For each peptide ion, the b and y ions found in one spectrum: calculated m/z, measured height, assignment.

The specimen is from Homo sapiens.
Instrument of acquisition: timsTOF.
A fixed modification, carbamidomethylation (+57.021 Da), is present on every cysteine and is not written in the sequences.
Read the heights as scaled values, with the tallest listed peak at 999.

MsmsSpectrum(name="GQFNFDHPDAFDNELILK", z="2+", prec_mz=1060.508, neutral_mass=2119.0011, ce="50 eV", peaks={260.197: (630, "y2"), 373.281: (558, "y3"), 594.267: (81, "b5"), 729.451: (999, "y6"), 844.477: (531, "y7"), 846.353: (108, "b7"), 1058.433: (81, "b9"), 1062.583: (666, "y9"), 1177.610: (261, "y10"), 1274.663: (180, "y11"), 1276.538: (351, "b11")})

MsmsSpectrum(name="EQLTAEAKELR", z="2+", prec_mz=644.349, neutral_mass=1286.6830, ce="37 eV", peaks={371.193: (999, "b3"), 543.277: (637, "b5"), 745.420: (637, "y6"), 816.457: (168, "y7"), 917.505: (510, "y8")})

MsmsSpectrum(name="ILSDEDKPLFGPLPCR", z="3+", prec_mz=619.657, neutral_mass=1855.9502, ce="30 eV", peaks={429.234: (106, "b4"), 432.202: (615, "y3"), 528.787: (663, "y9++"), 642.339: (739, "y5"), 650.348: (999, "y11++"), 673.304: (519, "b6"), 699.361: (663, "y6"), 714.869: (653, "y12++"), 772.382: (797, "y13++"), 801.399: (567, "b7"), 815.898: (730, "y14++"), 872.440: (96, "y15++"), 898.452: (307, "b8"), 1056.566: (442, "y9"), 1158.604: (327, "b10")})